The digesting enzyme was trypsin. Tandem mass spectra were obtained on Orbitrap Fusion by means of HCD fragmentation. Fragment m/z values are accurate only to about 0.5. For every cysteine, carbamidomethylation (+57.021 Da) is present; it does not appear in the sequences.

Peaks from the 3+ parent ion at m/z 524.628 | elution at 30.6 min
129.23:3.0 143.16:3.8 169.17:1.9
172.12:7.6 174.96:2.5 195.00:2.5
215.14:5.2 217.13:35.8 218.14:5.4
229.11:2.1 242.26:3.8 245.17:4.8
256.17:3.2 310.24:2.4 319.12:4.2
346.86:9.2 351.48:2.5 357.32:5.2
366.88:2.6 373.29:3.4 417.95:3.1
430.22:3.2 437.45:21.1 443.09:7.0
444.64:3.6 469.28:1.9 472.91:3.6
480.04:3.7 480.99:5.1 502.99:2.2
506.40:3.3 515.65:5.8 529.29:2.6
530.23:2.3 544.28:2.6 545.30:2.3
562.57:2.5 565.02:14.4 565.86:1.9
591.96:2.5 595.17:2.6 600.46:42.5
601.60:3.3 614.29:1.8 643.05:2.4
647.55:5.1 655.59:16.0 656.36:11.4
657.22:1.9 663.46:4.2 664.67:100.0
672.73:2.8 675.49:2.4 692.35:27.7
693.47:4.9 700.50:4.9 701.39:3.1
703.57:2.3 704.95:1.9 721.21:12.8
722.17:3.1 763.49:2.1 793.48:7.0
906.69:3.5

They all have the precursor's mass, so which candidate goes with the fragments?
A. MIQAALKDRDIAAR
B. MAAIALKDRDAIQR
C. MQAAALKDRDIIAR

The answer is A.

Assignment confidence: 99%
Assignments: 664.67 -> y12^2+; 600.46 -> y11^2+; 217.13 -> a2; 655.59 -> y12-18^2+ or b12-17^2+; 565.02 -> y10^2+; 721.21 -> y13^2+; 245.17 -> b2; 472.91 -> y8^2+; 373.29 -> b3; 430.22 -> y4; 529.29 -> y9^2+